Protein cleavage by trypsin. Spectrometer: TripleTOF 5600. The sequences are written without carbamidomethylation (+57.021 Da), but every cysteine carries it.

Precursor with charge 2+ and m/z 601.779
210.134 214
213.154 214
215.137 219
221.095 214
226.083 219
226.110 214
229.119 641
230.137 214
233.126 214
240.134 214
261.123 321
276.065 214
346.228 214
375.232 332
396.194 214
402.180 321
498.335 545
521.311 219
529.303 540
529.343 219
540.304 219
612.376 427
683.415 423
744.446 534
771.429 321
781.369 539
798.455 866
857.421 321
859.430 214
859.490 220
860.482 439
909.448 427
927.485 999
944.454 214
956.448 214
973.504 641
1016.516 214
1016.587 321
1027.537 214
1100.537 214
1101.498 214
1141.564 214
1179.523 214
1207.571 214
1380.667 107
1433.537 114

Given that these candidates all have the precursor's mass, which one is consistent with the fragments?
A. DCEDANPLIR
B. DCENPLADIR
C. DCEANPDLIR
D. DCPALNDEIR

A; DCEDANPLIR. The b and y ion matches total 6 for A, 3 for B, 3 for C and 2 for D.

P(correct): 0.99
Peak assignments: b2 = 276.07, y4 = 498.34, y5 = 612.38, y6 = 683.42, y7 = 798.46, y8 = 927.49